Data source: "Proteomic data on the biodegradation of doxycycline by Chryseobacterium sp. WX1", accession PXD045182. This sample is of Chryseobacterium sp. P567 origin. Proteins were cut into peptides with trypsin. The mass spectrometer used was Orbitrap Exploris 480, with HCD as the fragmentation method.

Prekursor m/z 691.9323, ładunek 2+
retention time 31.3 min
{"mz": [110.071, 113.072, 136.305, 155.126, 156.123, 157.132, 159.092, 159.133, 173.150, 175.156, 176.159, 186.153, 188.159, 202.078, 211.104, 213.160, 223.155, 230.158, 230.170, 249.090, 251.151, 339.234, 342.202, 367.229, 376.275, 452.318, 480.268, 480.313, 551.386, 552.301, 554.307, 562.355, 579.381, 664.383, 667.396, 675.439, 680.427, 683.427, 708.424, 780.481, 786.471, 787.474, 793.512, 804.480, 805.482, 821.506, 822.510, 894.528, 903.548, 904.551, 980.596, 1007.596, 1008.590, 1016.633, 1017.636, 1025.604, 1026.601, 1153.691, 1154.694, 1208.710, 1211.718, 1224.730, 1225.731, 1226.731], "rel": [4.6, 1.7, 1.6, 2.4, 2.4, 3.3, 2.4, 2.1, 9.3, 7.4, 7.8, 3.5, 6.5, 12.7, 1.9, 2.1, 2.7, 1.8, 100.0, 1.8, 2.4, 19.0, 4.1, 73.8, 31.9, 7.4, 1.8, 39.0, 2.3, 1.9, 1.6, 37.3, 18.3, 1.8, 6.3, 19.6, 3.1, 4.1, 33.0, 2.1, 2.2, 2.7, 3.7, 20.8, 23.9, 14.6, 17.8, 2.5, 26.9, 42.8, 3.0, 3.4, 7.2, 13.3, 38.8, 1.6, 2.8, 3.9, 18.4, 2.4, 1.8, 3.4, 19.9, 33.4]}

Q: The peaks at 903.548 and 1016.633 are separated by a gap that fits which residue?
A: Observed difference: 113.085. Matching residue: leucine or isoleucine (L/I). Residue mass: 113.084.

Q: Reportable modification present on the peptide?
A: Yes, specifically a TMT 6/10/11-plex tag on the N-terminus and a TMT 6/10/11-plex tag on K7.

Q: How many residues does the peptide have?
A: 7 residues in total.

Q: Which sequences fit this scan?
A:
  (tmt)-HIVEIWK(tmt) [99%]

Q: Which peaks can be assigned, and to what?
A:
230.170	cleaved tag
367.229	b1
480.313	b2
562.355	y2
708.424	b4
376.275	y1
903.548	y5
804.480	y4
675.439	y3
339.234	a1
579.381	b3
821.506	b5
1016.633	y6
452.318	a2
110.071	immonium H
342.202	internal IVE
793.512	a5
1007.596	b6
680.427	a4
159.092	immonium W
551.386	a3
786.471	y4-H2O
213.160	internal IV

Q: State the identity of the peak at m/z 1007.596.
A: m/z 1007.596 is b6: the first 6 residues (HIVEIW), charge 1+.

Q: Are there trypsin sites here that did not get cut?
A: Zero missed sites.

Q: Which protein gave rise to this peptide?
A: Deoxyhypusine synthase (EU348_06370, A0A411DKD4, Chryseobacterium indologenes), residues 129 to 135 (not unique: other genes encoding it, 2).